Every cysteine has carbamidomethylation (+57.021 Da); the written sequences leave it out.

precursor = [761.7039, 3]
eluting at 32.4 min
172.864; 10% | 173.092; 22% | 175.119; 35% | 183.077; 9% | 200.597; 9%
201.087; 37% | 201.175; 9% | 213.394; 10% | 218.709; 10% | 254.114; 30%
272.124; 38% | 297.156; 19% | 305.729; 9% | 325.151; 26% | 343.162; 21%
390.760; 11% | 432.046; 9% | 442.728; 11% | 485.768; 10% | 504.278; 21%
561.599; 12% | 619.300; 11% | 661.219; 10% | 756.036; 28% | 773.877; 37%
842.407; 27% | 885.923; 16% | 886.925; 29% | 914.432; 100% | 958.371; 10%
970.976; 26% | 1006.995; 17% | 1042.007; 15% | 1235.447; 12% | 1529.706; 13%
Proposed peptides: {"EAAALGSHGNSAVEVDRDTVER": "probable"}
Calculated mass: 2282.0887 Da; Error: +0.5 ppm; Matched intensity: 70%; Bonds covered: 10 of 21; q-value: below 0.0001; Protein match: V-type proton ATPase subunit G (atp6v1g1, A0A8P4KR65); Organism: Dicentrarchus labrax; Observed mass: 2282.090 Da; Order not shown by the fragments: E1-A2, G9-R17, T19-E21
Labelled peaks:
173.09 a2
175.12 y1
183.08 b2-H2O
201.09 b2
254.11 b3-H2O
272.12 b3
325.15 b4-H2O
343.16 b4
504.28 y4
619.30 y5
756.04 p-NH3+++
773.88 y14++
842.41 y15++
885.92 y16++
914.43 y17++
970.98 y18++
1042.01 y20++

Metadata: The sample derives from Dicentrarchus labrax. Conditions of this sample: material: liver; time: 85 days of feeding. Proteolysis: trypsin. These spectra were measured on Q Exactive.